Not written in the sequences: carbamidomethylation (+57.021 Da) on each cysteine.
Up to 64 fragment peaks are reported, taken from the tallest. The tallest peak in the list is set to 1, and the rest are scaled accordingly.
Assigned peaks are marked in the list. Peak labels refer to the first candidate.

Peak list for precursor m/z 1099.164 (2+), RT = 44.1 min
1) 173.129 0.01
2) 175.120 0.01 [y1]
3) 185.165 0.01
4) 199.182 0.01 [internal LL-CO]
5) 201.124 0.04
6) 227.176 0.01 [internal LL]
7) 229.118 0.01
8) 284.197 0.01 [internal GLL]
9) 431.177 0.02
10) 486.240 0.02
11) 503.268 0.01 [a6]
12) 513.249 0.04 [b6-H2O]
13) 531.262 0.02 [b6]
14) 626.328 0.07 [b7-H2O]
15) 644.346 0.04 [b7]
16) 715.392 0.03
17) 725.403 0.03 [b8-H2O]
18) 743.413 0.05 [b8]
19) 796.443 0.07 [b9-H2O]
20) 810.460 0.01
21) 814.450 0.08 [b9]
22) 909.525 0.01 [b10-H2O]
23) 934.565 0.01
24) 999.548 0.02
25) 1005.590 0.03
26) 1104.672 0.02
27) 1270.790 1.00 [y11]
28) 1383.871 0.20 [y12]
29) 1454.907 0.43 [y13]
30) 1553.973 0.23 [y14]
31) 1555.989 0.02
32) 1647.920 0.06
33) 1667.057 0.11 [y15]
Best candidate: ATGMGLLVAIPAIVIYNLLVR (0.90)
PTMs: none; Calculated mass: 2196.3068 Da; Matched intensity: 88%; Bonds covered: 6 of 20; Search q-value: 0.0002; From protein: Putative biopolymer transport protein ExbB-like 2 (HP_1445, O25986); Protein positions: 103-123; Organism: Helicobacter pylori; Residues whose order the peaks leave open: A1-L6, P11-V20

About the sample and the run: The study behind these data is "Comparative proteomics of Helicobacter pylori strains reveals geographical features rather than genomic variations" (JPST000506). Conditions of this sample: organism: Helicobacter pylori. The sample was digested using trypsin.